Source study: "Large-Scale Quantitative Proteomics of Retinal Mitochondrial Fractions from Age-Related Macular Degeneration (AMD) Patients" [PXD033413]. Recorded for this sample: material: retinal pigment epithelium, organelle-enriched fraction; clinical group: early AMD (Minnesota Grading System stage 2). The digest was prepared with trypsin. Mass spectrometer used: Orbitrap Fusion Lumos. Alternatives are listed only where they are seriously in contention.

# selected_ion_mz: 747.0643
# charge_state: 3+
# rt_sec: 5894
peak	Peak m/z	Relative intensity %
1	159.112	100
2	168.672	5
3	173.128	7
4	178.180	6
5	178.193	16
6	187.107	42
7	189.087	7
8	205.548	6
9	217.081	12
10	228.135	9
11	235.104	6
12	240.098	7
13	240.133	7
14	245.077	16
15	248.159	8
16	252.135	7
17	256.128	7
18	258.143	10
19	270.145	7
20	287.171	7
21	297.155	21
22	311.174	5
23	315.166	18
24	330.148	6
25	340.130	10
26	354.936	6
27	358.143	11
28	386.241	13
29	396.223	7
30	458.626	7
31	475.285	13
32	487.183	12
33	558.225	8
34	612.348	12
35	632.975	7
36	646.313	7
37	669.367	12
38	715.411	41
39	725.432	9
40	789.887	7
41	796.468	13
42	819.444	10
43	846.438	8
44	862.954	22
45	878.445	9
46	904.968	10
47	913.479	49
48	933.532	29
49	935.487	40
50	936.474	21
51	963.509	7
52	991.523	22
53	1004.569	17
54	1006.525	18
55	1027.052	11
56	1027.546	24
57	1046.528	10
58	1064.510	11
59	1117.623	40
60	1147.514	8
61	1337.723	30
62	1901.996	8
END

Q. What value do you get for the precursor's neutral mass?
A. Using (m/z − 1.00728) × 3, the mass is 2238.171 Da.

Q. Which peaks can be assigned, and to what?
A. y2 +TK at 248.16, y4 +QV at 475.29, y5 +H at 612.35, y6 +I at 725.43, y7 +A at 796.47, y8 +H at 933.53, y9 +A at 1004.57, y12 +GYL at 1337.72, y12++ at 669.37, y15++ +SNV at 819.44, y16++ +S at 862.95, y17++ +T at 913.48, y19++ +GV at 991.52, y20++ +A at 1027.05, b2 +SV at 187.11, b3 +A at 258.14, b4 +G at 315.17, y17-NH3++ at 904.97, b3-H2O at 240.13, b4-H2O at 297.16, b5-H2O at 396.22, a2 at 159.11, a4 at 287.17, TS internal at 189.09, QV internal at 228.14, y20++ 13C at 1027.55

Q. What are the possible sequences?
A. SVAGVTSSNVGYLAHAIHQVTK, 99%

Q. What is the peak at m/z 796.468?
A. m/z 796.468 represents y7, namely the last 7 residues (AIHQVTK), charge 1+.

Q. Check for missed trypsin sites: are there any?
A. It has none.